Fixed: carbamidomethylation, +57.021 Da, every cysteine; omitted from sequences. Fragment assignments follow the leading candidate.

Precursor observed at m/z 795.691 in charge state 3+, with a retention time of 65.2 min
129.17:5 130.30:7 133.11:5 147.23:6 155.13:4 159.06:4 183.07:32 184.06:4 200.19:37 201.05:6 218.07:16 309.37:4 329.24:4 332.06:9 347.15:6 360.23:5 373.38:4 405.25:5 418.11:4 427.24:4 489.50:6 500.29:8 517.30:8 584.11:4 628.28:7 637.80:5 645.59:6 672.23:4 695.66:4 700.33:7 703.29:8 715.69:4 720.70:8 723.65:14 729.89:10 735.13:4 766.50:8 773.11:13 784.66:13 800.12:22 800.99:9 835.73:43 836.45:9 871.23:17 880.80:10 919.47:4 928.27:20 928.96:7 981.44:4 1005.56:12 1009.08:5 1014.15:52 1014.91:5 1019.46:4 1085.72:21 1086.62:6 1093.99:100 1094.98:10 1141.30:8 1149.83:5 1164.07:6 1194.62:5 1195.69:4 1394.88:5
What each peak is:
- y1-H2O, 129.17
- y1, 147.23
- W immonium, 159.06
- b2-NH3, 183.07
- b2, 200.19
- y2, 218.07
- y3-H2O, 329.24
- a3, 332.06
- y3, 347.15
- b3, 360.23
- y4, 418.11
- y5, 489.50
- b6-NH3, 628.28
- y21-H2O 3+ or y21-NH3 3+, 766.50
- y14 2+, 800.12
- y15 2+, 835.73
- y16 2+, 871.23
- y17 2+, 928.27
- y10, 1194.62
- y10 M+1, 1195.69
- y12, 1394.88
Possible peptides:
1. AQCGNNAAGFEAWKDEFAAEAK [99%]
Matched intensity: 38%
Bond coverage: 13 of 21
Neutral mass: 2384.051 Da
Residues whose order the peaks leave open: A1-Q2, G4-N5, G9-F10, E11-A12, W13-F17

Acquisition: Material from Methylorubrum extorquens PA1 was analysed. Sample details: strain: PA1; material: bacterial cells. Protease: trypsin. Precursors were fragmented using HCD; instrument: Orbitrap Fusion. The fragment scans are low resolution (about ±0.5 m/z).